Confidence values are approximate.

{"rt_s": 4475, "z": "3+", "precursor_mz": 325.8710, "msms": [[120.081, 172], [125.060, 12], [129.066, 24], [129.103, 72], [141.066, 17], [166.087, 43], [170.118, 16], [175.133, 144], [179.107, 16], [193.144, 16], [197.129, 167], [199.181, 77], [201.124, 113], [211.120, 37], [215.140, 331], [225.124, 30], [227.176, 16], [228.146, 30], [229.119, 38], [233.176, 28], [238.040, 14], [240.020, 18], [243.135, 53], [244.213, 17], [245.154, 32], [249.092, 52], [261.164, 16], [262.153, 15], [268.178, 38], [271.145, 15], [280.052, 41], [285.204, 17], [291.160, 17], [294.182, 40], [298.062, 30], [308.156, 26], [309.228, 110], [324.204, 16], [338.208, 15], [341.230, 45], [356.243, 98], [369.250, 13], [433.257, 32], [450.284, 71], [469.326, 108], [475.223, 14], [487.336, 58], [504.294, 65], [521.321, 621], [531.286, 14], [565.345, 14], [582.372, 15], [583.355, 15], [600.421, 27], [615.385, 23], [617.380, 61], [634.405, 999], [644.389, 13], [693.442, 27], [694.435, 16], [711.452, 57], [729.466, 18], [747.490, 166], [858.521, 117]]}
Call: VELLARKF - 0.99
Elemental formula: C46H78N12O11
Precursor error: -0.1 ppm
Matched intensity: 72%
Backbone bonds with an ion: 6 of 7
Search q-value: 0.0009
Protein: ATP-binding cassette sub-family F member 3 (ABCF3, Q9NUQ8)
Residues whose order the peaks leave open: V1-E2
Explained peaks: 166.087 y1, 294.182 y2, 450.284 y3, 521.321 y4, 261.164 y4++, 634.405 y5, 747.490 y6, 229.119 b2, 433.257 y3-NH3, 504.294 y4-NH3, 617.380 y5-NH3, 858.521 y7-H2O, 201.124 a2, 199.181 int LL-CO, 215.140 int EL-CO, 225.124 int EL-H2O, 227.176 int LL, 228.146 int AR, 243.135 int EL, 285.204 int RK, 341.230 int LAR, 356.243 int ARK, 469.326 int LARK, 120.081 F immonium

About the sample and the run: The analysed material came from Homo sapiens. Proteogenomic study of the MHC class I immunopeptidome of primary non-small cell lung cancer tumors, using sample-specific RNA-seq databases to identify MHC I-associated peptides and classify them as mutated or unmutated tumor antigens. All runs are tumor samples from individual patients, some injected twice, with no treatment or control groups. Conditions of this sample: material: lung tumor tissue; clinical group: non-small cell lung carcinoma; extract: MHC class I immunoprecipitation (W6/32), eluted peptides. No protease was added before measurement. Source instrument: orbitrap.